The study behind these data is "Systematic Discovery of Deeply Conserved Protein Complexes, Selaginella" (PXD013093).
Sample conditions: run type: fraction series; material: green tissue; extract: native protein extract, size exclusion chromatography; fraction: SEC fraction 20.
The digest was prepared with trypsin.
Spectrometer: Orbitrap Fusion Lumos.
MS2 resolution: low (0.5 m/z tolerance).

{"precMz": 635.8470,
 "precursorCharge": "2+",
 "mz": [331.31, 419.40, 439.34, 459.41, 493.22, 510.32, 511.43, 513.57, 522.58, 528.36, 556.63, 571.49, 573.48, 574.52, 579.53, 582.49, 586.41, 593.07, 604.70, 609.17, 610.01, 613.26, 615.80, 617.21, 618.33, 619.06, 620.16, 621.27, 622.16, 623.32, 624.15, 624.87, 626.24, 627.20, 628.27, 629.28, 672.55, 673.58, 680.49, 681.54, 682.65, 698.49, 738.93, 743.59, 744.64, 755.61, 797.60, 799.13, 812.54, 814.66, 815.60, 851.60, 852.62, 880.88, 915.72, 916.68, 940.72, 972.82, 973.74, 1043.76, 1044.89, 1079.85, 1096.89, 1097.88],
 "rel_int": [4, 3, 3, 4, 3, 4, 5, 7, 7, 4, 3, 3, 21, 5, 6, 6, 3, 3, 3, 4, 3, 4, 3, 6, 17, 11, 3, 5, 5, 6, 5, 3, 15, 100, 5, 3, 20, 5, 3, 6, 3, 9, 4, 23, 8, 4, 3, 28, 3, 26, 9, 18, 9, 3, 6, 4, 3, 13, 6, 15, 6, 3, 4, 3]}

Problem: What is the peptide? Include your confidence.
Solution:
- INAGTAAVNQGVR (99%)

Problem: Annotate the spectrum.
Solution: y3 (331.31) | b5-H2O (439.34) | y4 (459.41) | b6-NH3 (511.43) | b6 (528.36) | a7 (571.49) | y5 (573.48) | y5 iso1 (574.52) | b7-NH3 (582.49) | p-H2O 2+ (627.20) | y6 (672.55) | y6 iso1 (673.58) | b8-H2O (680.49) | b8-NH3 (681.54) | b8-NH3 iso1 (682.65) | b8 (698.49) | y7 (743.59) | y7 iso1 (744.64) | y8-NH3 (797.60) | b9 (812.54) | y8 (814.66) | y8 iso1 (815.60) | y9 (915.72) | y9 iso1 (916.68) | b10 (940.72) | y10 (972.82) | y10 iso1 (973.74) | y11 (1043.76) | y11 iso1 (1044.89) | b12 (1096.89) | b12 iso1 (1097.88)